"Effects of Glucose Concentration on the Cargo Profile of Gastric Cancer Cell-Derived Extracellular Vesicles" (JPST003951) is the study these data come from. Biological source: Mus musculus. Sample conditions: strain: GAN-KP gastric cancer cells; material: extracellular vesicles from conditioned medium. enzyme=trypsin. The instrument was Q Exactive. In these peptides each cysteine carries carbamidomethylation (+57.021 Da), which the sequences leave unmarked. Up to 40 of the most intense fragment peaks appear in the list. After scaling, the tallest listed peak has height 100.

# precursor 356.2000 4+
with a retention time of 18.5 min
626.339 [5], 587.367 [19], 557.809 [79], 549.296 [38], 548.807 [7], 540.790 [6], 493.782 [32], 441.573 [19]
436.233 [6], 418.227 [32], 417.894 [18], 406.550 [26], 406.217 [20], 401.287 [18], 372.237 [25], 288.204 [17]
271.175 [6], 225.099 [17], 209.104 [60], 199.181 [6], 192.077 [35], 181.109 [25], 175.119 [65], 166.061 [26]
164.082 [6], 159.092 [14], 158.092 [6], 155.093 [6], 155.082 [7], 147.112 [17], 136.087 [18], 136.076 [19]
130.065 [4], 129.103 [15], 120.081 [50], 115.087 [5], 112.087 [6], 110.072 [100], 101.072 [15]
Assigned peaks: imm(Q) (101.072); imm(H) (110.072); imm(R-NH3) (112.087); y1-NH3 (158.092); imm(W) (159.092); y1 (175.119); internal AH-CO (181.109); internal AH (209.104); y2-NH3 (271.175); y2 (288.204); y5^2+ (372.237); y3 (401.287); y10^3+ (417.894); b4 (436.233); y11^3+ (441.573); y8^2+ (493.782); y9-H2O^2+ (548.807); y9-NH3^2+ (549.296); y9^2+ (557.809); y4 (587.367); y10^2+ (626.339)
Suggested sequence: VAHQAGDRWLIR [0.99]
Modified residues: none | Calculated monoisotopic mass: 1420.7688 Da | Protein: Major vault protein (Mvp, Q9EQK5) | Position in protein: 349-360 | Observed mass: 1420.771 Da | Order taken from the database: A5-D7